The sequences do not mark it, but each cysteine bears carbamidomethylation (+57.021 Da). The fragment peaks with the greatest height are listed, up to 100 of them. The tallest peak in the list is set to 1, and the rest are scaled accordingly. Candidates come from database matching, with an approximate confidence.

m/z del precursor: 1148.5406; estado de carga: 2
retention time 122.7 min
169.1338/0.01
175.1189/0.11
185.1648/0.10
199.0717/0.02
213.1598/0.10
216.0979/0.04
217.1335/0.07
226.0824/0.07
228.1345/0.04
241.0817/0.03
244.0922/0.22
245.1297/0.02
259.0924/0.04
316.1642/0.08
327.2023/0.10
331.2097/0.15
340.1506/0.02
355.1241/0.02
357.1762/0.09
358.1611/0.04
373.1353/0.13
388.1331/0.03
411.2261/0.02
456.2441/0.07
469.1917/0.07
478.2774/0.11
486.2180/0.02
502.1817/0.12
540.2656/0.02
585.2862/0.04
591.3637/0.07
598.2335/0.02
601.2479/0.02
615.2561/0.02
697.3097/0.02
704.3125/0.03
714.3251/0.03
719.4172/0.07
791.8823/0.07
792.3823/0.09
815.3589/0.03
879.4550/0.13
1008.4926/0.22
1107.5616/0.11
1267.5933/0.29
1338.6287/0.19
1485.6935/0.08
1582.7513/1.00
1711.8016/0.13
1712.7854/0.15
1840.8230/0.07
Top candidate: VLNEEEPFACVECGALFGVR
ID confidence: near certain
Alternatives: n/a
Modified residues: only the fixed ones; Formula: C100H154N26O32S2; Calculated mass: 2295.0664 Da; Error: +0.1 ppm; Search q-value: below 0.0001; Measured neutral mass: 2295.067 Da; Order taken from the database: V1-L2, G14-A15, G18-V19
Peaks accounted for: 175.1189 y1, 331.2097 y3, 478.2774 y4, 591.3637 y5, 719.4172 y7, 879.4550 y8, 1008.4926 y9, 1107.5616 y10, 1267.5933 y11, 1338.6287 y12, 1485.6935 y13, 1582.7513 y14, 791.8823 y14++, 1711.8016 y15, 1840.8230 y16, 213.1598 b2, 327.2023 b3, 456.2441 b4, 585.2862 b5, 714.3251 b6, 697.3097 b6-NH3, 185.1648 a2, 216.0979 internal NE-CO, 217.1335 internal PF-CO, 226.0824 internal NE-H2O, 228.1345 internal LN, 241.0817 internal EE-H2O, 244.0922 internal NE, 245.1297 internal PF, 259.0924 internal EE, 316.1642 internal PFA, 355.1241 internal NEE-H2O, 357.1762 internal LNE, 373.1353 internal NEE, 388.1331 internal EEE, 486.2180 internal LNEE, 502.1817 internal NEEE, 792.3823 y14++ 13C

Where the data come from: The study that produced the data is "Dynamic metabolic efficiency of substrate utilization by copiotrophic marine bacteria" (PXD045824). The study covers Alteromonas macleodii and Ruegeria pomeroyi DSS-3. Recorded for this sample: strain: DSS-3; material: cells; medium: acetate. Enzymatic digestion was performed using trypsin. Recorded on Orbitrap Fusion.